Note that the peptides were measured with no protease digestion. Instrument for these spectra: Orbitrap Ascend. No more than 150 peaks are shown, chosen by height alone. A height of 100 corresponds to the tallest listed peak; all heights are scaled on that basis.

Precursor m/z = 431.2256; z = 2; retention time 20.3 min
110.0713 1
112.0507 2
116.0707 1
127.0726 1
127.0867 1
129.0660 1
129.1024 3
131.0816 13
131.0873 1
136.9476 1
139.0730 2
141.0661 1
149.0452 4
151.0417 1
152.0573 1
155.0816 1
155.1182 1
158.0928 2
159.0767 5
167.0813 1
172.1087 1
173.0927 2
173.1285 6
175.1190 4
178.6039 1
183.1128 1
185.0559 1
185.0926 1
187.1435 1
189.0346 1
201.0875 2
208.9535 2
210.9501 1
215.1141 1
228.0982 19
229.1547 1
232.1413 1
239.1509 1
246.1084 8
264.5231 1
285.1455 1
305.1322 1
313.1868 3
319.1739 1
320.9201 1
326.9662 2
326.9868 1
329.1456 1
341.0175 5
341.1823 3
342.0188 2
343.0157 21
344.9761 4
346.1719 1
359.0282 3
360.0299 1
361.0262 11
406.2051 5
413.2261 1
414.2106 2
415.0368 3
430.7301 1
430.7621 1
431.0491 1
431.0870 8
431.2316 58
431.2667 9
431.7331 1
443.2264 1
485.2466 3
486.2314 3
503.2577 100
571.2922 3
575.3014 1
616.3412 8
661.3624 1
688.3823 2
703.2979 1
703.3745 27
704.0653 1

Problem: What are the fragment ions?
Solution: 131.0816 a(2) | 141.0661 b(2)-H2O | 158.0928 y(1)-NH3 | 159.0767 b(2) | 167.0813 int(PS-H2O) | 175.1190 y(1) | 185.0926 int(PS) | 215.1141 y(2)-NH3 | 228.0982 b(3)-H2O | 232.1413 y(2) | 246.1084 b(3) | 319.1739 y(3) | 329.1456 int(PSSG) | 341.1823 b(4)-H2O | 406.2051 y(4) | 485.2466 y(5)-H2O | 486.2314 y(5)-NH3 | 503.2577 y(5) | 616.3412 y(6) | 703.3745 y(7)

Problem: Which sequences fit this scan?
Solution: SASLPSSGR [99%]

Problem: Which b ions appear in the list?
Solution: b2 and b3.

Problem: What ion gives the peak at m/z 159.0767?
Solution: The ion b(2) gives the peak at m/z 159.0767; it corresponds to the first 2 residues (SA), charge 1+.

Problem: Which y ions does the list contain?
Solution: y1, y2, y3, y4, y5, y6 and y7.

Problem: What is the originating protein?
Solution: BAG family molecular chaperone regulator 3 (BAG3, O95817), residues 185 to 193.